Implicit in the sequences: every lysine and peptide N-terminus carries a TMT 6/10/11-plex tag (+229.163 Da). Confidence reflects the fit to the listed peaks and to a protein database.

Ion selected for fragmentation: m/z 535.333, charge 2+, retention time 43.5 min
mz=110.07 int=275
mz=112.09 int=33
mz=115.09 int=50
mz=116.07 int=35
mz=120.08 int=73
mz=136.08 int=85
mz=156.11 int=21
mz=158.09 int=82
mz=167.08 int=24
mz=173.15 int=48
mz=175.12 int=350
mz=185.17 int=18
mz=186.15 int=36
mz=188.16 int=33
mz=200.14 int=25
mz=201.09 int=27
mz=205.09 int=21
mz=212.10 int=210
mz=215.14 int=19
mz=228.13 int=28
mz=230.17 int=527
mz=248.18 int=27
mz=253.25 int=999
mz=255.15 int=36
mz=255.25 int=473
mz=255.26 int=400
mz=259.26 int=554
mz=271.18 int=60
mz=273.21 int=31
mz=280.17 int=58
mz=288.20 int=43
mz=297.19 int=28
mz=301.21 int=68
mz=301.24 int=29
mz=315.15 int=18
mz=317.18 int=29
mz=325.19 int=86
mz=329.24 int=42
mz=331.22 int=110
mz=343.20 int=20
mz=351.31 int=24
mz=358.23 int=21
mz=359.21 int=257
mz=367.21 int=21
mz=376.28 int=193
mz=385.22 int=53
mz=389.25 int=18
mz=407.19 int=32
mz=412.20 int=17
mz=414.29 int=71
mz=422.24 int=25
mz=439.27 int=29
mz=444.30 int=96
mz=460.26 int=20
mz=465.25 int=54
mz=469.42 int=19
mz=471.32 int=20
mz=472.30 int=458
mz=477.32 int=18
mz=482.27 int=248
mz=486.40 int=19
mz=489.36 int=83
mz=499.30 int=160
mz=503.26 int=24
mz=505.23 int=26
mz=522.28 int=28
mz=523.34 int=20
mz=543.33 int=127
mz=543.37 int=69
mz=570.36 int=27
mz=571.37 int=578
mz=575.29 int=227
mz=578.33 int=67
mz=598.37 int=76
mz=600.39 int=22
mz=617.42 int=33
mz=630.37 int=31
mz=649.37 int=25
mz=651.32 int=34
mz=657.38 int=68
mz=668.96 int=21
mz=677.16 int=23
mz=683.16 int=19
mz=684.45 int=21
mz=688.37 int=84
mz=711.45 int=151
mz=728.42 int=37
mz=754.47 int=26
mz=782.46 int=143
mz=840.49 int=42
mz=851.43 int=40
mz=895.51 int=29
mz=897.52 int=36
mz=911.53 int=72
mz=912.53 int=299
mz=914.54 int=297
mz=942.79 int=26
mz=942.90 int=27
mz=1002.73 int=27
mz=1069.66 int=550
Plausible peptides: {"EIVPNIR": "80%", "other": "20%"}
Precursor neutral mass: 1068.651 Da
Assignments: 112.09: imm(R-NH3), 158.09: y1-NH3+, 175.12: y1+, 230.17: cleaved tag, 271.18: y2-NH3+, 288.20: y2+, 325.19: internal PNI, 331.22: a1+, 359.21: b1+, 385.22: y3-NH3+, 444.30: a2+, 472.30: b2+, 482.27: y4-NH3+, 499.30: y4+, 543.37: a3+, 571.37: b3+, 598.37: y5+, 711.45: y6+, 754.47: a5+, 782.46: b5+, 1069.66: p+
Likely interfering peptide: TEDLYHQLK (3+, m/z 535.64): 376.28: y1+, 460.26: b2+, 489.36: y2+, 575.29: b3+, 617.42: y3+, 688.37: b4+, 851.43: b5+

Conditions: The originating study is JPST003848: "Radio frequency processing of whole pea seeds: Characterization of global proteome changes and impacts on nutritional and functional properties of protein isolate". organism=Lathyrus oleraceus subsp. oleraceus. Experimental condition: material: seed protein isolate. Digest: trypsin. What were the spectra measured on? Q Exactive.